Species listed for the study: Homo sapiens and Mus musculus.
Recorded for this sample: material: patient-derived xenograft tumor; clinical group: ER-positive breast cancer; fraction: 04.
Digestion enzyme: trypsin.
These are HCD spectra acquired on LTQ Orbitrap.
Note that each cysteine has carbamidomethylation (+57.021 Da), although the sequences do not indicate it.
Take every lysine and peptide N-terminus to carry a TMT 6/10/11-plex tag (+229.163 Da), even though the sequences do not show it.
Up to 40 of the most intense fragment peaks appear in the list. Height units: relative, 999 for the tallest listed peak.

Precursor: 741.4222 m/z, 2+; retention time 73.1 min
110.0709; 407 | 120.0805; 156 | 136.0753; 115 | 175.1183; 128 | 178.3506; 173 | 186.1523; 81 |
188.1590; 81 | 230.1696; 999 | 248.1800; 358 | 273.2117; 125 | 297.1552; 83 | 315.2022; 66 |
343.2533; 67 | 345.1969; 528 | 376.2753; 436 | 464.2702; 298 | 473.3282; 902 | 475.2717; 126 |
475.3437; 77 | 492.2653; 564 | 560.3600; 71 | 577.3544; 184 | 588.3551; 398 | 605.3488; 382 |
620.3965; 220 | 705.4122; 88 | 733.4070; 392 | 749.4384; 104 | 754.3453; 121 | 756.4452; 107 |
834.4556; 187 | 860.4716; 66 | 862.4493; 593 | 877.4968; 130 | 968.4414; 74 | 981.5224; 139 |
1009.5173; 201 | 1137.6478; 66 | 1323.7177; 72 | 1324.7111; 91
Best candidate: DFIQEFPK
Reliability: 0.99
Modified residues: only the fixed ones
Theoretical neutral mass: 1480.8332 Da
Explained intensity: 70%
Protein's organism: Mus musculus
Observed mass: 1480.830 Da
Ion assignments: 120.08: F immonium, 230.17: tag ion, 345.20: b1, 376.28: y1, 464.27: a2, 473.33: y2, 492.27: b2, 577.35: a3, 605.35: b3, 620.40: y3, 705.41: a4, 733.41: b4, 749.44: y4, 834.46: a5, 860.47: y5-17, 862.45: b5, 877.50: y5, 981.52: a6, 1009.52: b6, 1137.65: y7